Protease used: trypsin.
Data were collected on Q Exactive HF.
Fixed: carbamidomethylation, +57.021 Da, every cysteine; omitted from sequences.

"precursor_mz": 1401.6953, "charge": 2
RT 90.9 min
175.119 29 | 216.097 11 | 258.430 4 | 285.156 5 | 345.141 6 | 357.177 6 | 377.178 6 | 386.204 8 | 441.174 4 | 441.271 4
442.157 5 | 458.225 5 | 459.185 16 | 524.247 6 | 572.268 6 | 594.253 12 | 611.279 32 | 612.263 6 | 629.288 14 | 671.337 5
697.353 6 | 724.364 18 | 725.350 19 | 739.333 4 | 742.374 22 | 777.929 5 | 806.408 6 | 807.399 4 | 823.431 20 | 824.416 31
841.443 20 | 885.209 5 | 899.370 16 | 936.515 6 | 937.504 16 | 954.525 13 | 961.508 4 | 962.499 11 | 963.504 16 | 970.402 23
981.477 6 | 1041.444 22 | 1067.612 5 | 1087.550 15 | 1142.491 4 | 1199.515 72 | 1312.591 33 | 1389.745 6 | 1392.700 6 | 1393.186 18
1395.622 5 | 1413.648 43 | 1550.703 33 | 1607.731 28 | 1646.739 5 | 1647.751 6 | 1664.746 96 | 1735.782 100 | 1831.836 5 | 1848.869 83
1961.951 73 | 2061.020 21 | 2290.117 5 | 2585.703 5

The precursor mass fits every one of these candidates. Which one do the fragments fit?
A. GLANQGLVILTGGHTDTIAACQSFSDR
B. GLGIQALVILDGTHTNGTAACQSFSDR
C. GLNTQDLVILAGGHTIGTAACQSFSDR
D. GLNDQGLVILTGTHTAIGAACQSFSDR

C - GLNTQDLVILAGGHTIGTAACQSFSDR. How many b and y ions match? 8 for A, 10 for B, 29 for C and 9 for D.

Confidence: 0.99
Explained peaks:
y1: 175.119
internal NT: 216.097
b3: 285.156
internal TQD: 345.141
internal QDL: 357.177
y3: 377.178
b4: 386.204
internal DLVI: 441.271
internal TQDL: 458.225
internal NTQD: 459.185
y4: 524.247
y5-NH3: 594.253
y5: 611.279
b6-NH3: 612.263
b6: 629.288
b7-H2O: 724.364
b7-NH3: 725.350
y6: 739.333
b7: 742.374
b8-H2O: 823.431
b8-NH3: 824.416
b8: 841.443
y7: 899.370
b9-H2O: 936.515
b9-NH3: 937.504
b9: 954.525
y8: 970.402
y19++: 981.477
y9: 1041.444
b10: 1067.612
y21++: 1087.550
y10: 1142.491
y11: 1199.515
y12: 1312.591
b14: 1389.745
p-H2O++: 1392.700
p-NH3++: 1393.186
y13-H2O: 1395.622
y13: 1413.648
y14: 1550.703
y15: 1607.731
y16-H2O: 1646.739
y16-H2O 13C: 1647.751
y16: 1664.746
y17: 1735.782
y18-NH3: 1831.836
y18: 1848.869
y19: 1961.951
y20: 2061.020